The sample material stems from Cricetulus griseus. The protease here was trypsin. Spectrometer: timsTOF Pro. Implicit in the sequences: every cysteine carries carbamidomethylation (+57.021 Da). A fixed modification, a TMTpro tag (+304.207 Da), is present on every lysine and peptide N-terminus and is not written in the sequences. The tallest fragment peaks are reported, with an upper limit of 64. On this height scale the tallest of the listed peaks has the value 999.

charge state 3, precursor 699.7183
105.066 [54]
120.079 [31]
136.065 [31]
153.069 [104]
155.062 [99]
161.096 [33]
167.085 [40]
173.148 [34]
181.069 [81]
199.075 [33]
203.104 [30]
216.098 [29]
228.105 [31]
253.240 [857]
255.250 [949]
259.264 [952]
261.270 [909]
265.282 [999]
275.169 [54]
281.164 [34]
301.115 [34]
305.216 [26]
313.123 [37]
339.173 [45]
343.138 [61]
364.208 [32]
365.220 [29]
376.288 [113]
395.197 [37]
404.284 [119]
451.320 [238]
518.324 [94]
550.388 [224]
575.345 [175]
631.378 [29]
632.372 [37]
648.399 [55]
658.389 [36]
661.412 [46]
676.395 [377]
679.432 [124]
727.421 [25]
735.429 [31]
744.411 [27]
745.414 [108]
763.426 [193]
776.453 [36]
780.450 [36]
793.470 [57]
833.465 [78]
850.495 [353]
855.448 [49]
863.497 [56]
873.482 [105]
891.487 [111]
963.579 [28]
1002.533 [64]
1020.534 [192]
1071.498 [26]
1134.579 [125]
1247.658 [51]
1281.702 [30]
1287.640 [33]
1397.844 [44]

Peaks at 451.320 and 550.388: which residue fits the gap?
The match is valine (V): gap 99.068, residue mass 99.068.

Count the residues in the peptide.
The peptide is 14 residues long.

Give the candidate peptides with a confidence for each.
VNGTSQENIGNEVK
Certainty: 0.99

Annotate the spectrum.
676.395 = b4+ | 850.495 = y5+ | 451.320 = y1+ | 550.388 = y2+ | 763.426 = b5+ | 1020.534 = b7+ | 575.345 = b3+ | 1134.579 = b8+ | 679.432 = y3+ | 404.284 = b1+ | 376.288 = a1+ | 891.487 = b6+ | 745.414 = b5-H2O+ | 873.482 = b6-H2O+ | 518.324 = b2+ | 833.465 = y5-NH3+ | 793.470 = y4+ | 648.399 = a4+ | 1247.658 = b9+ | 658.389 = b4-H2O+ | 776.453 = y4-NH3+ | 301.115 = internal GNE | 1287.640 = b10-NH3+ | 735.429 = a5+ | 963.579 = y6+ | 305.216 = whole tag

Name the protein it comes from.
Phytanoyl-CoA dioxygenase, peroxisomal (Phyh, G3GVQ7), residues 292 to 305 (other genes whose proteins hold it: 1).

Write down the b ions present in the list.
b1, b2, b3, b4, b5, b6, b7, b8 and b9.